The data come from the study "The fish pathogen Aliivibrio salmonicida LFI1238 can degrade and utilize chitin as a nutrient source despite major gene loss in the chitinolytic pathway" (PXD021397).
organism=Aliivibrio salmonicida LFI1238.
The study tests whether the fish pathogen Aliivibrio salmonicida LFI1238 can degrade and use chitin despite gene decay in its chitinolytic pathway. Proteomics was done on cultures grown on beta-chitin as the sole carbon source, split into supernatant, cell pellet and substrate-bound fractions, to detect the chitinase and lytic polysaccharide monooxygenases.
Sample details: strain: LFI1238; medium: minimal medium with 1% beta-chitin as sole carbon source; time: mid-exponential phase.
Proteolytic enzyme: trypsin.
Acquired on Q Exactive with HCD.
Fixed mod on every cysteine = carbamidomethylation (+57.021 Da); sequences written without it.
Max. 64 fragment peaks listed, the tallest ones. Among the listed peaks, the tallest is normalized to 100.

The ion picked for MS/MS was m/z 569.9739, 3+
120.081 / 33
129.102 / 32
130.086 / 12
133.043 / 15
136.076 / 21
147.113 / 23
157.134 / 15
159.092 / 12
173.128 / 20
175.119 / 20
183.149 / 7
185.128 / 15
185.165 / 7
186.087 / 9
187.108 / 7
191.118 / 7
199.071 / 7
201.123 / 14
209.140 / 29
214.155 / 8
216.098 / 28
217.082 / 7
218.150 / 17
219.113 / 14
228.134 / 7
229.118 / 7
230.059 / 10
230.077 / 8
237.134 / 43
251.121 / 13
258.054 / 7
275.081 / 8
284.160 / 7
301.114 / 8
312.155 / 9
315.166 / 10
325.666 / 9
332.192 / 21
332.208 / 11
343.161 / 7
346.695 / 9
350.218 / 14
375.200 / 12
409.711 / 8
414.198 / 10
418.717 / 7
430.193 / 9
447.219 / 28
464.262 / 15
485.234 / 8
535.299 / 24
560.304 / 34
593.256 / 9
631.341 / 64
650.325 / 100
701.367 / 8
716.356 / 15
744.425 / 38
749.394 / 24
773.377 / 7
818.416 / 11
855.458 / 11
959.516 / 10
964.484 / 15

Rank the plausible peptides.
  HVINADVSQLALDNAK (prob. 99%)

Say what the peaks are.
b6 650.325, y6 631.341, b2 237.134, y7 744.425, y5 560.304, y1-18 129.102, a2 209.140, y4 447.219, int. SQ 216.098, b5 535.299, b7 749.394, y1 147.113, y3 332.192, y2 218.150, b4 464.262, int. LA-28 157.134, int. LA 185.128, b9 964.484, b3 350.218, y2-17 201.123, y1-17 130.086, b7^2+ 375.200, b8-18 818.416, b3-18 332.208, y8-17 855.458, int. INAD 414.198, y9 959.516, y3-17 315.166, y4-17 430.193, b6^2+ 325.666, int. NA 186.087, int. NAD 301.114, int. DN 230.077, b8-18^2+ 409.711, b8^2+ 418.717, int. LDN 343.161, int. IN 228.134, int. VS 187.108, int. LD 229.118

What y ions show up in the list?
y1, y2, y3, y4, y5, y6, y7 and y9.

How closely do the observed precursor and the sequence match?
Calc. m/z 569.9723, error +2.8 ppm.

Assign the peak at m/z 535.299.
Assignment for m/z 535.299: b5, i.e. the first 5 residues (HVINA), charge 1+.